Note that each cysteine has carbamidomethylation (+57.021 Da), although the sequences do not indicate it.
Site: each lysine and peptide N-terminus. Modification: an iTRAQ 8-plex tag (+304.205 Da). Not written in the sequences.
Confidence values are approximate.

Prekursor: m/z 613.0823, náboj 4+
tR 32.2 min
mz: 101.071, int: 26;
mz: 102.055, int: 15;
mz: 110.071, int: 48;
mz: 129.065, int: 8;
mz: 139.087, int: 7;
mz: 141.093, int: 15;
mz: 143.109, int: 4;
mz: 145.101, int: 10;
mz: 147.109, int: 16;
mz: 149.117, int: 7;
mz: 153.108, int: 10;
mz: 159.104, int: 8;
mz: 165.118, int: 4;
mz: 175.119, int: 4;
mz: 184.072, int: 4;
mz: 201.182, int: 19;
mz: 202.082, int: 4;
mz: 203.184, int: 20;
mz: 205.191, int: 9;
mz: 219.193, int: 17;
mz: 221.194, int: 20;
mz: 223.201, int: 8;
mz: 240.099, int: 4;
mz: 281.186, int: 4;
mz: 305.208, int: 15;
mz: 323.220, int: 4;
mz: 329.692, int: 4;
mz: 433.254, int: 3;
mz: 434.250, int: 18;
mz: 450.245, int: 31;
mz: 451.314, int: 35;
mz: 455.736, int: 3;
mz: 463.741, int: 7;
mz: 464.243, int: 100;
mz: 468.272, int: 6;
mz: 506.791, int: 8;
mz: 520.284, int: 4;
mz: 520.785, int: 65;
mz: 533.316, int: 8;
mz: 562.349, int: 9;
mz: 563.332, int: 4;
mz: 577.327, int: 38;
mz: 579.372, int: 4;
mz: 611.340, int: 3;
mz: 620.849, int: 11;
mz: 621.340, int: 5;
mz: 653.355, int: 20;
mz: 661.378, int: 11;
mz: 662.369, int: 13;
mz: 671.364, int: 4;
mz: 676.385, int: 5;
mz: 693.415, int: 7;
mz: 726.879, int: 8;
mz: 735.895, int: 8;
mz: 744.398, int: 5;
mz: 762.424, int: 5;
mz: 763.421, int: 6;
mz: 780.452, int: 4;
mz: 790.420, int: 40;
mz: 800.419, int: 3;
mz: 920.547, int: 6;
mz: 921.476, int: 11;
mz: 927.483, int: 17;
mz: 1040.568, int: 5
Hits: {"EVQEHLLSTEQASNQK": "firm"}
Molecular formula: C90[13C]14H173N29[15N]2O36; Calculated mass: 2448.3070 Da; Mass error: -2.8 ppm; Share of listed intensity explained: 61%; Bonds covered: 14 of 15; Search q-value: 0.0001; From protein: Multimerin-1 (MMRN1, A0A452FPQ0); Protein positions: 503-518; Neutral mass: 2448.300 Da
Labelled peaks: 101.071 = Q immonium, 102.055 = E immonium, 110.071 = H immonium, 184.072 = internal-SN-H2O, 202.082 = internal-SN, 434.250 = b1, 451.314 = y1, 455.736 = b5-NH3²⁺, 464.243 = b5²⁺, 520.785 = b6²⁺, 533.316 = b2, 562.349 = y2-NH3, 577.327 = b7²⁺, 579.372 = y2, 620.849 = b8²⁺, 661.378 = b3, 662.369 = b9-H2O²⁺, 671.364 = b9²⁺, 676.385 = y3-NH3, 693.415 = y3, 726.879 = b10-H2O²⁺, 735.895 = b10²⁺, 762.424 = y4-H2O, 763.421 = y4-NH3, 780.452 = y4, 790.420 = b4, 927.483 = b5, 1040.568 = b6

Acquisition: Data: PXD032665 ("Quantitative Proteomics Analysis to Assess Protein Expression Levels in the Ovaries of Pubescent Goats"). Source species: Capra hircus. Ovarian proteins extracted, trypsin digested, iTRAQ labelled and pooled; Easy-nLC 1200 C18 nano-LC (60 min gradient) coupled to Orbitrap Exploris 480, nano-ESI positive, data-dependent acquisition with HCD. Conditions of this sample: strain: Anhui white goat; material: ovary; itraq mix: prepubertal and pubertal ovaries. The digestion used trypsin.